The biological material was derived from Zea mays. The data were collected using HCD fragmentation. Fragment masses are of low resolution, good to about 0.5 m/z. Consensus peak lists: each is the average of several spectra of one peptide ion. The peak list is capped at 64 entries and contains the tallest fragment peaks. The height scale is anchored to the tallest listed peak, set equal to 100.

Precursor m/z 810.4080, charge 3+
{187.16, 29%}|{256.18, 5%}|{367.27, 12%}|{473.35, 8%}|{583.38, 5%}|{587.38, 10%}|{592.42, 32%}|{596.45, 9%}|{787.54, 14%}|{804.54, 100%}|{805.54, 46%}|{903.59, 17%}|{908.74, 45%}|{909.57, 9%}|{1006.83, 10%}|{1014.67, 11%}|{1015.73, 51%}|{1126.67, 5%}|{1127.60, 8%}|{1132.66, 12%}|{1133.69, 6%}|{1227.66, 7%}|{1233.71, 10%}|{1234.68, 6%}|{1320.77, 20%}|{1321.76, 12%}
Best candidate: VSNVTIWGN(deam)HSTTQVPDFLNAK, probability 0.70; VSNVTIWGNHSTTQ(deam)VPDFLNAK, probability 0.15
Source protein: Malate dehydrogenase [NADP], chloroplastic (P15719)
Species: Zea mays
Assignments, taking the likeliest candidate:
| m/z | ion |
|---|---|
| 1015.73 | y18(2+) |
| 908.74 | y16(2+) |
| 592.42 | y5 |
| 187.16 | b2 |
| 1320.77 | y12 |
| 903.59 | y8 |
| 1132.66 | y10 |
| 1321.76 | y12 M+1 |
| 1014.67 | y9-NH3 |
| 1006.83 | y18-H2O(2+) |
| 1233.71 | y11 |
| 596.45 | b6-H2O |
| 473.35 | a5 |
| 1133.69 | y10 M+1 |
| 1234.68 | y11 M+1 |